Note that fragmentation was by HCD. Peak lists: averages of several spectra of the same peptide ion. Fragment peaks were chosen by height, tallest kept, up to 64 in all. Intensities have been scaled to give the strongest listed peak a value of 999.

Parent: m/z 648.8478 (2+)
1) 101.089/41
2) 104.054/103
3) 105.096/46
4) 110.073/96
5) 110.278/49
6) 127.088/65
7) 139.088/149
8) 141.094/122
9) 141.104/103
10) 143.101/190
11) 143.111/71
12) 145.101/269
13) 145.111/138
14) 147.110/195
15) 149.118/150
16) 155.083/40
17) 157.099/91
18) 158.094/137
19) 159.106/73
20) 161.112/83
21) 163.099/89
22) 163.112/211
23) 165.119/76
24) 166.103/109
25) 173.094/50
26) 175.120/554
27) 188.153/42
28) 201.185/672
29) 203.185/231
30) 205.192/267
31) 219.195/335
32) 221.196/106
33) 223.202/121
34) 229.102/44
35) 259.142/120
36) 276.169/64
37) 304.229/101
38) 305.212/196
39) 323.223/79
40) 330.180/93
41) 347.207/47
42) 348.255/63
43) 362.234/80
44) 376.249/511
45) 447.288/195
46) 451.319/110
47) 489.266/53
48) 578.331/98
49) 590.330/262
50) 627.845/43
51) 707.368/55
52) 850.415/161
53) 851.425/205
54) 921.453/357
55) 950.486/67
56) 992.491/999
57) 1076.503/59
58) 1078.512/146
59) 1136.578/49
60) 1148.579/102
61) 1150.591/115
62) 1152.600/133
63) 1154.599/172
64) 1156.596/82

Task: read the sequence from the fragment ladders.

With a charge of 2+, the precursor at m/z 648.8478 amounts to 1295.681 Da as a neutral molecule.

The y ladder begins at 19.018 (water plus a proton) and is read from the C-terminus:
y1 175.120: +156.102 = R
y2 276.169: +101.049 = T
y3 347.207: +71.038 = A
y ion 590.330: +243.123 = a gap that fits R + S (order open)
y ion 850.415: +260.085 = a gap that fits E + M (order open)
y ion 921.453: +71.038 = A
From the end of the y ladder to the whole peptide (MH+): 375.24 = A with the terminal +304.21

In the b series, reading runs from the N-terminus and begins at a proton (1.007):
b1 376.249: +375.242 = A with the terminal +304.21
b2 447.288: +71.039 = A
b3 578.331: +131.043 = M
b4 707.368: +129.037 = E
b6 851.425: +144.057 = a gap that fits G + S (order open)
b7 950.486: +99.061 = V
The whole peptide (MH+ - H2O) lies 328.19 above the last b ion, matching an unassigned stretch

What the steps support is [iTRAQ8plex]-AAME<gap 144.057>VATR; they leave the rest open.

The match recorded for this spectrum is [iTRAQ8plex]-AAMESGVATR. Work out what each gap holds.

- SG: calculated 144.053, observed 144.057
Its calculated mass is 1295.681 Da, and the precursor gives 1295.681.

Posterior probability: 0.99
Fragment annotation:
ion	m/z
y1	175.120
y2	276.169
y3	347.207
y6	590.330
y8	850.415
y9	921.453
b1	376.249
b2	447.288
b3	578.331
b4	707.368
b6	851.425
b7	950.486
y1-NH3	158.094
y2-NH3	259.142
y3-NH3	330.180
a1	348.255
imm M	104.054
whole tag	305.212